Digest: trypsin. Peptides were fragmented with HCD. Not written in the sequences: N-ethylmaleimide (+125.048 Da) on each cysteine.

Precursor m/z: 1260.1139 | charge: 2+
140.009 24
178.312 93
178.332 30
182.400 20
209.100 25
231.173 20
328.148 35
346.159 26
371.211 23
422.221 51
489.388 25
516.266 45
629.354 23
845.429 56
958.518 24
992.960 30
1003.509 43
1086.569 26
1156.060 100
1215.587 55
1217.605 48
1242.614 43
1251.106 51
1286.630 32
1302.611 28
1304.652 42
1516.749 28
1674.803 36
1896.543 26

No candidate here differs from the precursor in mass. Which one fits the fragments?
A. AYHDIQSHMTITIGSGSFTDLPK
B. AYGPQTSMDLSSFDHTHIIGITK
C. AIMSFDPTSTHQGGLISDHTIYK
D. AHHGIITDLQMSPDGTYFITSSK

Option D.

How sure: high, 99%
Assigned peaks:
422.221	y_4+
1003.509	y_9+
1215.587	y_11+
1302.611	y_12+
1156.060	y_21++
209.100	b_2+
346.159	b_3+
516.266	b_5+
629.354	b_6+
845.429	b_8+
958.518	b_9+
1086.569	b_10+
1217.605	b_11+
1304.652	b_12+
1516.749	b_14+
1674.803	b_16+
992.960	b_18++
328.148	b_3-H2O+
1286.630	b_12-H2O+
1251.106	p-H2O++